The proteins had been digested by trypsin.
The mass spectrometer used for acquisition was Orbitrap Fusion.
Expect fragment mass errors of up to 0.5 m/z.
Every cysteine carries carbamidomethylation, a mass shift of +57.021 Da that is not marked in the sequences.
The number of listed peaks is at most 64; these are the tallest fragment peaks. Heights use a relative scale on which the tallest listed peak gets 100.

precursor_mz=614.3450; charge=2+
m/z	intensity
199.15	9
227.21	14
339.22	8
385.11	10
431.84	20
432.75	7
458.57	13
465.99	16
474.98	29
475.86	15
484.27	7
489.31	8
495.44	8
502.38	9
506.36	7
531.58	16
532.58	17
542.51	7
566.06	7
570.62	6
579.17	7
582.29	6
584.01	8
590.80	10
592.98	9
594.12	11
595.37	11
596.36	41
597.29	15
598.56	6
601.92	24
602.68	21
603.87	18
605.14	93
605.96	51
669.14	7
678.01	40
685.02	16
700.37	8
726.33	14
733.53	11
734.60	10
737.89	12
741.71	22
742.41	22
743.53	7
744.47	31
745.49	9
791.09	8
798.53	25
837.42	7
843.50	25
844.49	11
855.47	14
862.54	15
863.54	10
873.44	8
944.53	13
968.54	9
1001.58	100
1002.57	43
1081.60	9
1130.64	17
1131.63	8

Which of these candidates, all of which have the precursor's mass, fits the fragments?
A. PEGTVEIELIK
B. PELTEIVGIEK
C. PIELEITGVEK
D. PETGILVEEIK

The answer is PEGTVEIELIK, option A. The number of matched b and y ions is 14 for A, 6 for B, 5 for C and 8 for D.

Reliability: 99%
Marked peaks:
mz,ion
199.15,a(2)
227.21,b(2)
385.11,b(4)
502.38,y(4)
566.06,y(10)++
595.37,b(6)-H2O
605.14,parent-H2O++
726.33,b(7)
744.47,y(6)
745.49,y(6) isotope
837.42,b(8)-H2O
843.50,y(7)
844.49,y(7) isotope
855.47,b(8)
944.53,y(8)
968.54,b(9)
1001.58,y(9)
1002.57,y(9) isotope
1081.60,b(10)
1130.64,y(10)
1131.63,y(10) isotope